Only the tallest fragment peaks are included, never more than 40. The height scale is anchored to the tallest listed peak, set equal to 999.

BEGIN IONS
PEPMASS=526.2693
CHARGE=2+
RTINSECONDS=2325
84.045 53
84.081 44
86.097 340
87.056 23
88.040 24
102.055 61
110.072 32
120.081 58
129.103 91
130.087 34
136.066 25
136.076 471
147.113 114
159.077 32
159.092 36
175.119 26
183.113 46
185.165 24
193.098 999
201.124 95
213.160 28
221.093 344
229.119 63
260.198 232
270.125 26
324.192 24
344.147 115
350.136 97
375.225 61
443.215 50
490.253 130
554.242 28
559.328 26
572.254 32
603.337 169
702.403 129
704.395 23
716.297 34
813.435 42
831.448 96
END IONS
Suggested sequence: GYEVIDDIK, probability 0.99
Formula: C47H74N10O17; Calculated monoisotopic mass: 1050.5233 Da; Cleavages seen: 7 of 8; Residues the ladder does not order: G1-Y2
Assigned peaks:
  147.113 y1+
  260.198 y2+
  375.225 y3+
  490.253 y4+
  603.337 y5+
  702.403 y6+
  831.448 y7+
  221.093 b2+
  350.136 b3+
  129.103 y1-H2O+
  130.087 y1-NH3+
  813.435 y7-H2O+
  193.098 a2+
  185.165 int VI-CO
  201.124 int EV-CO
  213.160 int VI
  229.119 int EV
  344.147 int IDD
  443.215 int VIDD
  84.045 imm. E-H2O
  84.081 imm. K-NH3
  86.097 imm. L/I
  88.040 imm. D
  102.055 imm. E
  136.076 imm. Y

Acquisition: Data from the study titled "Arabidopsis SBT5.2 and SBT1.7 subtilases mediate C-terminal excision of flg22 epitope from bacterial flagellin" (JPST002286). The study sought Arabidopsis apoplastic proteases that cleave bacterial flagellin at the C-terminus of the flg22 epitope. Proteins secreted into submerged culture medium were separated by native two-dimensional electrophoresis, active gel pieces were found with a fluorescence-quenching substrate and identified by in-gel digestion proteomics. Flagellin digests made with medium from wild-type and subtilase mutant plants were compared, and the leaf apoplast proteome was compared with the submerged culture medium proteome. Experimental condition: organism: Arabidopsis thaliana; strain: Columbia; material: submerged culture medium; genotype: wild type; medium: B5 liquid medium with 1% sucrose; extract: Lys-C/trypsin digest. The protein sample was treated with trypsin for digestion. Instrument used: Q Exactive. Fragmentation used: HCD.